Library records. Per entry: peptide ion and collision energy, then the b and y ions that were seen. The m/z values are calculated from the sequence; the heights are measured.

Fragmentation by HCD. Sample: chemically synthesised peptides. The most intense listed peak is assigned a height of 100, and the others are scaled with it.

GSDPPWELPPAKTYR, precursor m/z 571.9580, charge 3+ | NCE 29
145.06	7	b(2)
175.12	4	y(1)
260.09	5	b(3)
357.14	5	b(4)
368.21	4	y(6)++
416.74	26	y(7)++
439.23	7	y(3)
473.28	9	y(8)++
537.80	5	y(9)++
567.32	7	y(4)
630.84	19	y(10)++
638.36	7	y(5)
679.37	68	y(11)++
727.89	100	y(12)++
735.41	18	y(6)
785.41	5	y(13)++
832.47	46	y(7)
945.55	7	y(8)
1074.59	7	y(9)

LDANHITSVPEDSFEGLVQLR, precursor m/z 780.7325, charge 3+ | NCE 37
175.12	21	y(1)
229.12	4	b(2)
288.20	12	y(2)
300.16	4	b(3)
414.20	2	b(4)
416.26	26	y(3)
481.28	2	y(8)++
515.33	39	y(4)
551.26	38	b(5)
628.41	14	y(5)
664.34	36	b(6)
685.44	100	y(6)
695.35	5	y(12)++
765.39	14	b(7)
814.48	68	y(7)
852.42	15	b(8)
951.49	20	b(9)
961.55	23	y(8)
1048.58	21	y(9)
1163.61	24	y(10)
1177.58	1	b(11)
1292.65	12	y(11)
1379.64	1	b(13)
1389.70	10	y(12)

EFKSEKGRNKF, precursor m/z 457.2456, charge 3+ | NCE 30
166.09	43	y(1)
277.12	3	b(2)
294.18	3	y(2)
311.18	8	y(5)++
375.22	28	y(6)++
408.22	5	y(3)
439.75	9	y(7)++
481.76	2	b(8)++
483.26	100	y(8)++
492.25	2	b(4)
547.31	82	y(9)++
564.33	1	y(4)
602.83	85	b(10)++
620.84	15	y(10)++
621.35	34	y(5)
749.44	7	y(6)
878.48	2	y(7)
965.52	6	y(8)

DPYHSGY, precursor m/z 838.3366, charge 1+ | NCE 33
182.08	5	y(1)
213.09	8	b(2)
326.13	5	y(3)
376.15	8	b(3)
463.19	100	y(4)
513.21	37	b(4)
600.24	27	b(5)
626.26	15	y(5)
723.31	46	y(6)

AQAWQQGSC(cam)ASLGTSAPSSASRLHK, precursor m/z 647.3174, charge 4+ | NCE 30
147.11	5	y(1)
200.10	26	b(2)
271.14	19	b(3)
284.17	2	y(2)
457.22	12	b(4)
491.78	27	y(9)++
527.29	10	y(10)++
570.81	12	y(11)++
577.29	3	y(17)+++
585.28	9	b(5)
621.33	16	y(12)++
625.31	1	y(19)+++
640.39	2	y(5)
649.84	100	y(13)++
668.00	1	y(20)+++
706.39	22	y(14)++
711.43	1	y(6)
713.34	7	b(6)
749.90	32	y(15)++
770.36	3	b(7)
785.42	18	y(16)++
798.46	3	y(7)
857.39	4	b(8)
865.44	6	y(17)++
885.49	3	y(8)
908.95	2	y(18)++
937.46	5	y(19)++
982.54	25	y(9)
1001.49	2	y(20)++
1017.42	3	b(9)
1053.58	2	y(10)
1175.49	3	b(11)

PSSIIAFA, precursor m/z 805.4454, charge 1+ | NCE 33
185.09	17	b(2)
237.12	11	y(2)
272.12	65	b(3)
308.16	3	y(3)
385.21	100	b(4)
421.24	1	y(4)
498.29	35	b(5)
569.33	32	b(6)
716.40	5	b(7)

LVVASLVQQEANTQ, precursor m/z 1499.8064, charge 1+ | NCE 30
147.08	10	y(1)
213.16	30	b(2)
248.12	11	y(2)
312.23	29	b(3)
383.27	33	b(4)
470.30	72	b(5)
583.38	100	b(6)
682.45	41	b(7)
690.31	20	y(6)
810.51	12	b(8)
818.36	14	y(7)
938.57	18	b(9)